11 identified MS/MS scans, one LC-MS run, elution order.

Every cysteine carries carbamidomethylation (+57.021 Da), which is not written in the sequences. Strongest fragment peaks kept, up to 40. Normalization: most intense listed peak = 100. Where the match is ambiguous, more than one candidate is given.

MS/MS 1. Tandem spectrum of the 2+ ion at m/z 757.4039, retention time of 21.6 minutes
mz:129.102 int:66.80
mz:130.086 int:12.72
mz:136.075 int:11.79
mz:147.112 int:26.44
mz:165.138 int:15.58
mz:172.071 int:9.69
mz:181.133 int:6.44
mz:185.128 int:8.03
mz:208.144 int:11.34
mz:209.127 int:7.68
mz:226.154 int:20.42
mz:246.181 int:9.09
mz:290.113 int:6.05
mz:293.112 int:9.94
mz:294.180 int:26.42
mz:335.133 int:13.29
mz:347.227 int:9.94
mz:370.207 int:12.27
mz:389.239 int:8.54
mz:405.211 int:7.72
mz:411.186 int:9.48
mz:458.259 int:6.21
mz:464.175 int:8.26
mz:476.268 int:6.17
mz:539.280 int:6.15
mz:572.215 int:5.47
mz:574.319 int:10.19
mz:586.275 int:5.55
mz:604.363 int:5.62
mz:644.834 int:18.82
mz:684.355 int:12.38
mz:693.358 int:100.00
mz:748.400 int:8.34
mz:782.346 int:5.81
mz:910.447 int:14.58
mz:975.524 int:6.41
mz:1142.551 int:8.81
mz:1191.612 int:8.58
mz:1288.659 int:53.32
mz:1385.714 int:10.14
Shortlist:
* KPPTDEELKETVK	99%
Elemental formula: C66H112N16O24
Fragment matches: 129.102 is y(1)-H2O+, 130.086 is y(1)-NH3+, 147.112 is y(1)+, 208.144 is b(2)-H2O+, 209.127 is b(2)-NH3+, 226.154 is b(2)+, 246.181 is y(2)+, 347.227 is y(3)+, 411.186 is internal PPTD, 458.259 is y(4)-H2O+, 476.268 is y(4)+, 539.280 is b(5)+, 572.215 is internal PTDEE, 604.363 is y(5)+, 644.834 is y(11)++, 684.355 is b(12)++, 693.358 is y(12)++, 748.400 is precursor-H2O++, 910.447 is b(8)+, 975.524 is y(8)+, 1191.612 is y(10)+, 1288.659 is y(11)+, 1385.714 is y(12)+

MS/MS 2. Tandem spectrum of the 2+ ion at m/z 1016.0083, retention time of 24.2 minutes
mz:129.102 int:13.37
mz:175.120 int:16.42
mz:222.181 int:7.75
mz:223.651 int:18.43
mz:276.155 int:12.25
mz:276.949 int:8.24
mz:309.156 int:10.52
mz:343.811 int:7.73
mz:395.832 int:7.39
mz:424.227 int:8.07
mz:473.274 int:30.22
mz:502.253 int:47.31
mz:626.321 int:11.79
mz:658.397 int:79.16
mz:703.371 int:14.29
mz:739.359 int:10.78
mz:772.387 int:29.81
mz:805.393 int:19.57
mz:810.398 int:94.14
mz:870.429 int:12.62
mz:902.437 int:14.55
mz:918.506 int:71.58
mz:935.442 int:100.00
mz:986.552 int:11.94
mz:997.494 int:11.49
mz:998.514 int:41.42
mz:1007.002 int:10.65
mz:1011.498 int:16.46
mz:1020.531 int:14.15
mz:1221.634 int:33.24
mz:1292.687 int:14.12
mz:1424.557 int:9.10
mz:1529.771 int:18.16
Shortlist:
* DTGTLNHGSKPLPPNPEEK	90%
Elemental formula: C87H139N25O31
Fragment matches: 129.102 is y(1)-H2O+, 276.155 is y(2)+, 309.156 is internal PPN, 502.253 is y(4)+, 772.387 is y(14)++, 805.393 is b(16)-NH3++, 810.398 is y(7)+, 1007.002 is precursor-H2O++, 1011.498 is b(10)+, 1020.531 is y(9)+, 1221.634 is b(12)+, 1292.687 is y(12)+, 1529.771 is b(15)+

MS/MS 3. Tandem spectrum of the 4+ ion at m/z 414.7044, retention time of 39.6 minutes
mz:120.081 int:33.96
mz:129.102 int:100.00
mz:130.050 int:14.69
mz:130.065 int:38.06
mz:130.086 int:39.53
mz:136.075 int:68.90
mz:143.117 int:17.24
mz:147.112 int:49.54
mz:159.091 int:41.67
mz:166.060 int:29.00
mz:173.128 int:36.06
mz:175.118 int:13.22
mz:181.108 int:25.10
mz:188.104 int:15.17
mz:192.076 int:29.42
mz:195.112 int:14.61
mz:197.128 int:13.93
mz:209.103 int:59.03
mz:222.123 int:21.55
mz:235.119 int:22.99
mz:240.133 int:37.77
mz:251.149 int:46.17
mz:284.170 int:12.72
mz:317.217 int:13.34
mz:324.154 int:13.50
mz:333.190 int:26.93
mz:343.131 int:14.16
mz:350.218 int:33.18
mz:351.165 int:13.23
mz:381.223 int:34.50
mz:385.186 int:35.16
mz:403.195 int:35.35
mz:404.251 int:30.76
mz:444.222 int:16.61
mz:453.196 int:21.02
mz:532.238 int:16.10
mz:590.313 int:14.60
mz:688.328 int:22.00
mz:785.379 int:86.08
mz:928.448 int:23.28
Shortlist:
* EKYELAHPPEEWK	90%
Elemental formula: C77H110N18O23
Fragment matches: 129.102 is y(1)-H2O+, 130.086 is y(1)-NH3+, 136.075 is imm Y, 147.112 is y(1)+, 159.091 is imm W, 240.133 is b(2)-H2O+, 324.154 is internal PPE, 333.190 is y(2)+, 403.195 is b(3)-H2O+, 444.222 is y(3)-H2O+, 453.196 is internal PPEE, 532.238 is b(4)-H2O+, 688.328 is y(5)+, 785.379 is y(6)+

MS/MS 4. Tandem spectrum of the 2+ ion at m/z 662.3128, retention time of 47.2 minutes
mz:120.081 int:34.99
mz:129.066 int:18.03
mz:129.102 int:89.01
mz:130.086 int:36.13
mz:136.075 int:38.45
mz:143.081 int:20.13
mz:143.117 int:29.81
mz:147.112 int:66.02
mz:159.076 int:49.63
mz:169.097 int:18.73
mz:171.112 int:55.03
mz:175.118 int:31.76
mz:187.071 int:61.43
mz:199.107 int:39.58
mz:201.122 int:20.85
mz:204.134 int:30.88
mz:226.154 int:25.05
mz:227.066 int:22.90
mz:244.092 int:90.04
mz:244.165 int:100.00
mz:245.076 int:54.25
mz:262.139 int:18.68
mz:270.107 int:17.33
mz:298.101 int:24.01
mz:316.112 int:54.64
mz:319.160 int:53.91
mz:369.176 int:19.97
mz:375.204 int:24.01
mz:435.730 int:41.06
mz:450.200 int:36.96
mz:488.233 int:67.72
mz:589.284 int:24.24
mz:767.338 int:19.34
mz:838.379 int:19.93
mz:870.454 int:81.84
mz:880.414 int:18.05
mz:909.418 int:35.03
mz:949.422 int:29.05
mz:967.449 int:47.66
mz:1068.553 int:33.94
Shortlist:
* DAGLSFKDDMPK	99%
Elemental formula: C57H90N14O20S
Fragment matches: 120.081 is imm F, 129.102 is y(1)-H2O+, 130.086 is y(1)-NH3+, 147.112 is y(1)+, 159.076 is a(2)+, 187.071 is b(2)+, 226.154 is y(2)-H2O+, 244.092 is b(3)+, 244.165 is y(2)+, 375.204 is y(3)+, 880.414 is y(7)+, 949.422 is b(9)+, 967.449 is y(8)+
Further peaks fit a co-eluting peptide: AALPTPALTPEDK [z=2] - 143.081 is b(2)+, 262.139 is y(2)+, 488.233 is y(4)+, 589.284 is y(5)+, 870.454 is y(8)+, 1068.553 is y(10)+

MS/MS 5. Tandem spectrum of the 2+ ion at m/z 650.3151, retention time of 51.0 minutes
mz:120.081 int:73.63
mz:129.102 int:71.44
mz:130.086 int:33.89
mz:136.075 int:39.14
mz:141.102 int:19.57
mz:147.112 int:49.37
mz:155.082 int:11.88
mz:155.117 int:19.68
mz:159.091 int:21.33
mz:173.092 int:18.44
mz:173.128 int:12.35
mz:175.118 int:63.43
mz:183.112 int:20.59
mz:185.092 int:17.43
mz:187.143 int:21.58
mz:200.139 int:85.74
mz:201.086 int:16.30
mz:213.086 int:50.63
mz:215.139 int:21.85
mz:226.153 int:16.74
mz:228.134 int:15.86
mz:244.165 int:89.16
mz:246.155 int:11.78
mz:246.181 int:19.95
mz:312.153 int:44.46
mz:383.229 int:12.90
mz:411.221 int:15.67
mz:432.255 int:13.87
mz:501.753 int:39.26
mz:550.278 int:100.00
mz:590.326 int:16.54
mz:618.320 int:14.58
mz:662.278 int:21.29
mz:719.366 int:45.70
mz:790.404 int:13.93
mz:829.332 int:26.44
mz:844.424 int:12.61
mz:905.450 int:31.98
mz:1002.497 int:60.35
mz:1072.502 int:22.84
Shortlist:
* EAPPWENTSLR	99%
Elemental formula: C57H86N16O19
Fragment matches: 159.091 is imm W, 173.092 is a(2)+, 175.118 is y(1)+, 201.086 is b(2)+, 501.753 is y(8)++, 550.278 is y(9)++, 590.326 is y(5)+, 719.366 is y(6)+, 905.450 is y(7)+, 1002.497 is y(8)+

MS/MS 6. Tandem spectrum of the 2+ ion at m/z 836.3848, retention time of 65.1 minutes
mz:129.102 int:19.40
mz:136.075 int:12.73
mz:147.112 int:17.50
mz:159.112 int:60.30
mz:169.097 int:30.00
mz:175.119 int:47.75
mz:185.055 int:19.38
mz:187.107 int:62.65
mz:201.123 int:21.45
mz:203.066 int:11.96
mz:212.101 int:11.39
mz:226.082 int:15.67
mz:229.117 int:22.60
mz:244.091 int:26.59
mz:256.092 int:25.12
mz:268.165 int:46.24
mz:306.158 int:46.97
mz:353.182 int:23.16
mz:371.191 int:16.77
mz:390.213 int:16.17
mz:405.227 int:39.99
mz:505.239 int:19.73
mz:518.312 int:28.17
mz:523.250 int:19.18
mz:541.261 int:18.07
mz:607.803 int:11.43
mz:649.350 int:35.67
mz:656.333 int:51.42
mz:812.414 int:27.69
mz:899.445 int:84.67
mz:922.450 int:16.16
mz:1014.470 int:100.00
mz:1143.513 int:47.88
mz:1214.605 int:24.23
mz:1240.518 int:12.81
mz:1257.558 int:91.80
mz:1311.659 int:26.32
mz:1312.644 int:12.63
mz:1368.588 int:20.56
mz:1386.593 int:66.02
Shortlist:
* VSVENEDSYMLVMR	99%
Elemental formula: C70H114N18O25S2
Fragment matches: 136.075 is imm Y, 159.112 is a(2)+, 169.097 is b(2)-H2O+, 175.119 is y(1)+, 185.055 is internal DS-H2O, 187.107 is b(2)+, 201.123 is internal VE-CO, 203.066 is internal DS, 226.082 is internal EN-H2O, 229.117 is internal VE, 244.091 is internal EN, 268.165 is b(3)-H2O+, 306.158 is y(2)+, 405.227 is y(3)+, 518.312 is y(4)+, 649.350 is y(5)+, 812.414 is y(6)+, 899.445 is y(7)+, 1014.470 is y(8)+, 1143.513 is y(9)+, 1257.558 is y(10)+, 1368.588 is y(11)-H2O+, 1386.593 is y(11)+

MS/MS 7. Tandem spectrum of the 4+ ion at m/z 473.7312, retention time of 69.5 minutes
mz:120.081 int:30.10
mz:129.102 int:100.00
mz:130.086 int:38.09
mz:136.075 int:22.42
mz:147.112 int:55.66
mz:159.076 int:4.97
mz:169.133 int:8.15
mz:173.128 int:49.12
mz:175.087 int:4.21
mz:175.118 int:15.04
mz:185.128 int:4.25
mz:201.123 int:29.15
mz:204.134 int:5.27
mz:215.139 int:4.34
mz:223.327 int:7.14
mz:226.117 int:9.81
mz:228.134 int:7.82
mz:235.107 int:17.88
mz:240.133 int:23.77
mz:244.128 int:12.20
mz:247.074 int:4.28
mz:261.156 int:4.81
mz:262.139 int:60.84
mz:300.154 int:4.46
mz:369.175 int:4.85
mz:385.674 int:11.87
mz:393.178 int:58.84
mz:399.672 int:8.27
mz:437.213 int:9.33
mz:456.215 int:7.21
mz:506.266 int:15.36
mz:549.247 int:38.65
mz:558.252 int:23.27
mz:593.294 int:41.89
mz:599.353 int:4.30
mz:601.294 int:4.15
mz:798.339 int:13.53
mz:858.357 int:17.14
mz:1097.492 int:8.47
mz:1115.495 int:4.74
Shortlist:
* EKEEYHLADLASLMDK	90%
Elemental formula: C82H130N20O29S
Fragment matches: 129.102 is y(1)-H2O+, 130.086 is y(1)-NH3+, 136.075 is imm Y, 147.112 is y(1)+, 159.076 is internal AS, 173.128 is internal SL-CO, 185.128 is internal LA, 201.123 is internal SL, 240.133 is b(2)-H2O+, 244.128 is y(2)-H2O+, 247.074 is internal MD, 262.139 is y(2)+, 300.154 is internal LAD, 369.175 is b(3)-H2O+, 393.178 is y(3)+, 399.672 is b(6)-H2O++, 437.213 is internal HLAD, 456.215 is b(7)-H2O++, 506.266 is y(4)+, 549.247 is b(9)-H2O++, 558.252 is b(9)++, 593.294 is y(5)+, 798.339 is b(6)-H2O+, 1097.492 is b(9)-H2O+, 1115.495 is b(9)+

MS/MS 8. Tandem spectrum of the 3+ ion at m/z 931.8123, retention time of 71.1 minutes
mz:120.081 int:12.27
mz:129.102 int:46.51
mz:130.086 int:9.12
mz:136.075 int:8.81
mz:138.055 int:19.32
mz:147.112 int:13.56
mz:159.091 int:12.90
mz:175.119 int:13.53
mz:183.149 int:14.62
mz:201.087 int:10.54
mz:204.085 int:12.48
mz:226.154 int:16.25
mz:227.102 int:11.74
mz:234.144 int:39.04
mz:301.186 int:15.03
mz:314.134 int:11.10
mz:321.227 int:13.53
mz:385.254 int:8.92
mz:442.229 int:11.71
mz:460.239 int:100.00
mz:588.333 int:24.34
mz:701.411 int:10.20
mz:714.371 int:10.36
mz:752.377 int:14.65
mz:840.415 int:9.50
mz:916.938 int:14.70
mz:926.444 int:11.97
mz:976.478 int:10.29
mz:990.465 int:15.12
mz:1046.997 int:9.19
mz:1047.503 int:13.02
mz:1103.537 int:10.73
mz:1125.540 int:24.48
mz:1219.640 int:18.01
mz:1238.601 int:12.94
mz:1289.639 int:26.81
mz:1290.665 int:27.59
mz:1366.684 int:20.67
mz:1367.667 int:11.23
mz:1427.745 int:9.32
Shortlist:
* KPLQEDDVAEIQHAEEFLIKPESK	99%
Elemental formula: C124H197N31O42
Fragment matches: 120.081 is imm F, 129.102 is y(1)-H2O+, 130.086 is y(1)-NH3+, 147.112 is y(1)+, 201.087 is internal AE, 226.154 is b(2)+, 227.102 is internal PE, 234.144 is y(2)+, 314.134 is internal PES, 321.227 is b(3)-H2O+, 442.229 is y(4)-H2O+, 460.239 is y(4)+, 588.333 is y(5)+, 701.411 is y(6)+, 714.371 is y(12)++, 752.377 is b(13)++, 916.938 is b(16)++, 990.465 is b(17)++, 1046.997 is b(18)++, 1047.503 is b(18)++ isotope, 1103.537 is b(19)++, 1125.540 is b(10)+, 1219.640 is y(10)+, 1366.684 is b(12)+, 1427.745 is y(12)+

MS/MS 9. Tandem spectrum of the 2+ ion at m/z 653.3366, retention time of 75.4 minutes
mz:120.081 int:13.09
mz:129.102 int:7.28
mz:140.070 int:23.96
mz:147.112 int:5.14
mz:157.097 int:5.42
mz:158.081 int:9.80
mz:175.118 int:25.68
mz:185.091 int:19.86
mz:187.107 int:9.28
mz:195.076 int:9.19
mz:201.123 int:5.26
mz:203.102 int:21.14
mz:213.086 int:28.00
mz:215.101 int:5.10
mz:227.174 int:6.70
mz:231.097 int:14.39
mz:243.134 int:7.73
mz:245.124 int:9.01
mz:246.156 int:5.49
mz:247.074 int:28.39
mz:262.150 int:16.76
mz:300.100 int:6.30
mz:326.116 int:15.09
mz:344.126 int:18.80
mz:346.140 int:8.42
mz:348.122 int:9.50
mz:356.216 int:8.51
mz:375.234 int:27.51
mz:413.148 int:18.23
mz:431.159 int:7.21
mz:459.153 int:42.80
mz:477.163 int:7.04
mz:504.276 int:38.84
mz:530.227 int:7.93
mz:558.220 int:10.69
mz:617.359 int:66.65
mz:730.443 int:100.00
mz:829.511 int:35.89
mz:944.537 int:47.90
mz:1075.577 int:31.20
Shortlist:
* ETMDVLLEISR	99%
Elemental formula: C55H96N14O20S
Fragment matches: 175.118 is y(1)+, 187.107 is internal DV-CO, 201.123 is internal IS, 203.102 is a(2)+, 213.086 is b(2)-H2O+, 215.101 is internal DV, 227.174 is internal LL, 231.097 is b(2)+, 243.134 is internal LE, 245.124 is y(2)-NH3+, 247.074 is internal MD, 262.150 is y(2)+, 344.126 is b(3)-H2O+, 346.140 is internal MDV, 348.122 is internal TMD, 356.216 is internal LLE, 375.234 is y(3)+, 459.153 is b(4)-H2O+, 477.163 is b(4)+, 504.276 is y(4)+, 558.220 is b(5)-H2O+, 617.359 is y(5)+, 730.443 is y(6)+, 829.511 is y(7)+, 944.537 is y(8)+, 1075.577 is y(9)+

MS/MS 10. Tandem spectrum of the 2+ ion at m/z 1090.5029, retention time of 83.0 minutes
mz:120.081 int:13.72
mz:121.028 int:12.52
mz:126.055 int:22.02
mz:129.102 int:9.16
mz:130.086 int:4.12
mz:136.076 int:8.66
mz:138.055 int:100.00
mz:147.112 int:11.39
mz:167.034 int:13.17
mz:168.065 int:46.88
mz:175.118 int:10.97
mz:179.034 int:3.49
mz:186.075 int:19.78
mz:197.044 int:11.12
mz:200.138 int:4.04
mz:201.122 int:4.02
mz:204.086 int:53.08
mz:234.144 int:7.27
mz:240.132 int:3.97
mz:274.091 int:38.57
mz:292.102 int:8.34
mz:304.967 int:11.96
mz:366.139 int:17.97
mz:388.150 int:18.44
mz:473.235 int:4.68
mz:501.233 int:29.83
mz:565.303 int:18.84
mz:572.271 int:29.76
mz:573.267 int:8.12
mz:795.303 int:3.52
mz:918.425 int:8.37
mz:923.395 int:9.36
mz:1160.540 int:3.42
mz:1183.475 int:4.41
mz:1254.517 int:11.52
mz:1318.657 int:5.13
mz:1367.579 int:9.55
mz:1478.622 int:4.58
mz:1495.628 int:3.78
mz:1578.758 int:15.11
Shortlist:
* (pyro)-QFELALQLAEMKDDSDSEK	99%
Elemental formula: C93H146N22O36S
Fragment matches: 120.081 is imm F, 129.102 is y(1)-H2O+, 130.086 is y(1)-NH3+, 147.112 is y(1)+, 388.150 is b(3)+, 473.235 is a(4)+, 501.233 is b(4)+, 572.271 is b(5)+, 795.303 is y(7)+, 923.395 is y(8)+, 1183.475 is y(10)+, 1254.517 is y(11)+, 1478.622 is y(13)-NH3+

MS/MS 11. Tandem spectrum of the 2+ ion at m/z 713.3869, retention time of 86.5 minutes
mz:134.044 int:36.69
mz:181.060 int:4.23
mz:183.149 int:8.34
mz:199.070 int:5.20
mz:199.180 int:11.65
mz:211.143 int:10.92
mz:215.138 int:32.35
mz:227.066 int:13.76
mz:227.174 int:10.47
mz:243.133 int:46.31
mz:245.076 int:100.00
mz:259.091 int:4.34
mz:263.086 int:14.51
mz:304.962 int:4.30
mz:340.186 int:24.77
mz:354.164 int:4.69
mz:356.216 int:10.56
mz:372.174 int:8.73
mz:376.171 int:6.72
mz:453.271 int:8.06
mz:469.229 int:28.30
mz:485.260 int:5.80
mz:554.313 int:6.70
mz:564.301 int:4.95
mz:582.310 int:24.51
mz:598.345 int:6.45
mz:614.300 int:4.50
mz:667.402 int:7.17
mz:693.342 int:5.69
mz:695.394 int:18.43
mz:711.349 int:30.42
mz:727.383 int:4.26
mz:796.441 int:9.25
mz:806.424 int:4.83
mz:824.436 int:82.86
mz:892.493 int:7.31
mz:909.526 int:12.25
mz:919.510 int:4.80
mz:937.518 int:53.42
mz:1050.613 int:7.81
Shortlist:
* LPLEELELLLED	98%
Elemental formula: C65H108N12O23
Fragment matches: 134.044 is y(1)+, 183.149 is a(2)+, 199.180 is internal LL-CO, 211.143 is b(2)+, 215.138 is internal LE-CO, 227.174 is internal LL, 243.133 is internal LE, 245.076 is y(2)-H2O+, 259.091 is internal EE, 263.086 is y(2)+, 340.186 is internal PLE, 354.164 is internal LEE-H2O, 356.216 is internal LEL, 372.174 is internal LEE, 376.171 is y(3)+, 453.271 is b(4)+, 469.229 is internal PLEE, 485.260 is internal LEEL, 554.313 is a(5)+, 564.301 is b(5)-H2O+, 582.310 is b(5)+, 667.402 is a(6)+, 695.394 is b(6)+, 711.349 is internal PLEELE, 796.441 is a(7)+, 806.424 is b(7)-H2O+, 824.436 is b(7)+, 909.526 is a(8)+, 919.510 is b(8)-H2O+, 937.518 is b(8)+, 1050.613 is b(9)+

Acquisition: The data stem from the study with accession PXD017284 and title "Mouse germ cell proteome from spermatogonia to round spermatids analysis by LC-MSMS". The biological source of the sample is Mus musculus. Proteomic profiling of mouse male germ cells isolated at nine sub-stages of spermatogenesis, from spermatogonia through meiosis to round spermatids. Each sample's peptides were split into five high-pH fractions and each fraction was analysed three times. Lysis in urea/thiourea/SDS buffer, DTT reduction, IAM alkylation, trypsin digestion; high-pH reversed-phase fractionation into five fractions; Ultimate 3000 nanoLC with Q Exactive HF data-dependent MS/MS. The sample: material: male germ cells; fraction: fraction 1. Digestion protease: trypsin. Setup: Q Exactive HF, HCD.